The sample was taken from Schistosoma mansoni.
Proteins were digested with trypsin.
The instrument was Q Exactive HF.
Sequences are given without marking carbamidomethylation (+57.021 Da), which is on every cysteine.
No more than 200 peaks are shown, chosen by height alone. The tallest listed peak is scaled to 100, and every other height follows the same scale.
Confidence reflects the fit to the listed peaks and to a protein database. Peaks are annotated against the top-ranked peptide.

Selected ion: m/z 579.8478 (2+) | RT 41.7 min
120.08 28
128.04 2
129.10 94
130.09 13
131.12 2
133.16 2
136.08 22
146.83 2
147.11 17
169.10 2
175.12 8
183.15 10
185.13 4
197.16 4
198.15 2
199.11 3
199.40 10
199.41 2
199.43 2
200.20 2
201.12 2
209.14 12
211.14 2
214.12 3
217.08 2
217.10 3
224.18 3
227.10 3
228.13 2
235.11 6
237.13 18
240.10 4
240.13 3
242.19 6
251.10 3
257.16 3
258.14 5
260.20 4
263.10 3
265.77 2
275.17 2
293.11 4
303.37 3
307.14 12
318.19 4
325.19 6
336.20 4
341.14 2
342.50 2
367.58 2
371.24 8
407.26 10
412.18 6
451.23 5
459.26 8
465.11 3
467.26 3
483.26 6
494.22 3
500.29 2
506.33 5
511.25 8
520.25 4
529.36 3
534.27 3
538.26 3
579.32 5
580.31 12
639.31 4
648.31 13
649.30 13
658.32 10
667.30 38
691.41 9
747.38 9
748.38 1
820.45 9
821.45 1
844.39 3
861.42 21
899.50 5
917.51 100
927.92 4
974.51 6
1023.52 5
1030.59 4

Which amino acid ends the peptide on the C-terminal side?
Residue: lysine (K).

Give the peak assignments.
120.08 immonium F, 129.10 y1-H2O, 130.09 y1-NH3, 147.11 y1, 224.18 b2-H2O, 242.19 b2, 260.20 y2, 341.14 int. PEN, 407.26 y3, 412.18 int. PENA, 459.26 y8^2, 506.33 y4, 511.25 int. PENAV, 658.32 int. PENAVF, 691.41 y6, 820.45 y7, 821.45 y7+i, 899.50 b8, 917.51 y8, 1030.59 y9

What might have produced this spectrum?
1. KLPENAVFLK [high, 99%]
Apparently also in the isolation window: HVVDSEPLNVNNLCK (3+, m/z 579.96): 237.13 b2, 307.14 y2, 336.20 b3, 451.23 b4, 534.27 y4, 538.26 b5, 648.31 y5, 667.30 b6, 747.38 y6, 861.42 y7, 974.51 y8